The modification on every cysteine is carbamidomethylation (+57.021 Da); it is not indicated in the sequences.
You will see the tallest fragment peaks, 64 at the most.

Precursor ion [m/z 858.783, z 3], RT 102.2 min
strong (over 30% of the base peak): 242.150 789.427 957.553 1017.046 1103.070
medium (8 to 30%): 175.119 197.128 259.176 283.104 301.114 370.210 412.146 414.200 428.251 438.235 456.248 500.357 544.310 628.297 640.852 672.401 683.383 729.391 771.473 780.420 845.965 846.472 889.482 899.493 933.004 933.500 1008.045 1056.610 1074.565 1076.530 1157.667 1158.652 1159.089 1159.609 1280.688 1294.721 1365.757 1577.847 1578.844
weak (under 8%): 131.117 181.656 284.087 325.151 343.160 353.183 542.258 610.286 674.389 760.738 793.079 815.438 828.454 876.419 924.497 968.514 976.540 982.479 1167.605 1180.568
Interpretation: GALQGDPASSLPDAHTVWVGDVLIR (almost certain, 99%)
PTMs: none
Elemental formula: C114H180N32O36
Bonds covered: 18 of 24
Source protein: Iron-sulfur cluster assembly SufBD family protein Rv1462 (Rv1462, P9WFP5)
Taxon: Mycobacterium tuberculosis
Peak annotations:
175.119: y1
500.357: y4
672.401: y6
771.473: y7
957.553: y8
1056.610: y9
1157.667: y10
1294.721: y11
1365.757: y12
683.383: y12++
1577.847: y14
789.427: y14++
845.965: y15++
889.482: y16++
933.004: y17++
968.514: y18++
1017.046: y19++
1074.565: y20++
1103.070: y21++
242.150: b3
370.210: b4
542.258: b6
674.389: y12-H2O++
780.420: y14-H2O++
924.497: y17-NH3++
1008.045: y19-H2O++
353.183: b4-NH3
1076.530: b12-H2O
301.114: internal QGD
343.160: internal PASS
414.200: internal LQGD
456.248: internal PASSL
846.472: y15++ M+1
933.500: y17++ M+1
1578.844: y14 M+1
Apparently also in the isolation window: EQLIAGLAGLAAGEPGAGVAVGQPGSVGK (3+), giving y6 544.310, y8 729.391, y9 828.454, y10 899.493, y15 1280.688

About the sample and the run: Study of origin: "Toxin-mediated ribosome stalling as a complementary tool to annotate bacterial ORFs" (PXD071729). Sample species: Mycobacterium tuberculosis H37Rv. The digesting enzyme was trypsin. Instrument of acquisition: Orbitrap Eclipse.